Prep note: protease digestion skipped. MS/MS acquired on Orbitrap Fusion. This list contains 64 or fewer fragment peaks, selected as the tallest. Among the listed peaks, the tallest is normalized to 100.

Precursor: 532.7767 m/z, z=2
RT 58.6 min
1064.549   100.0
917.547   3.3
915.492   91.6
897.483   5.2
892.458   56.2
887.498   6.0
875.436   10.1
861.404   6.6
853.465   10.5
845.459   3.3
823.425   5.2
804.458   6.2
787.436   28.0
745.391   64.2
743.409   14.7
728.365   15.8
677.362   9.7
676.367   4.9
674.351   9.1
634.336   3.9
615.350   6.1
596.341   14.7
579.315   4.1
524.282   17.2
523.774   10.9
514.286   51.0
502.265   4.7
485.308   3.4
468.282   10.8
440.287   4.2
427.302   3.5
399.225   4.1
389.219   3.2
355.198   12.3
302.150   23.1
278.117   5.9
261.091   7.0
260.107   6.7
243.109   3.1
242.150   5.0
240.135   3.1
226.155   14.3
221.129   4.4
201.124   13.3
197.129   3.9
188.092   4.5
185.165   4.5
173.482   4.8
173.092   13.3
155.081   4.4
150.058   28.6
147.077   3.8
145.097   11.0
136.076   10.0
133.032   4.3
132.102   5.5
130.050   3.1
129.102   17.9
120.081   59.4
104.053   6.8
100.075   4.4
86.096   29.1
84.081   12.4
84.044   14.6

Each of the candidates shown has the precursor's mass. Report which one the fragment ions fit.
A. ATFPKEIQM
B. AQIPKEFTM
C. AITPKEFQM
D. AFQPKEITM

ATFPKEIQM (A). b and y ion matches: 8 for A, 2 for B, 4 for C and 2 for D.

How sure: very high
Peak identities:
y1 150.058
y2 278.117
y6 745.391
y7 892.458
b2 173.092
b6 674.351
b7 787.436
b8 915.492
y2-H2O 260.107
y2-NH3 261.091
y6-NH3 728.365
y7-NH3 875.436
b2-H2O 155.081
b3-H2O 302.150
b8-H2O 897.483
a2 145.097
a8 887.498
parent-H2O(2+) 523.774
parent 1064.549
int PK 226.155
int IQ 242.150
int PKE 355.198
int PKEI 468.282
int FPKE 502.265
int PKEIQ 596.341
Imm-E-H2O 84.044
Imm-K-NH3 84.081
Imm-L/I 86.096
Imm-M 104.053
Imm-F 120.081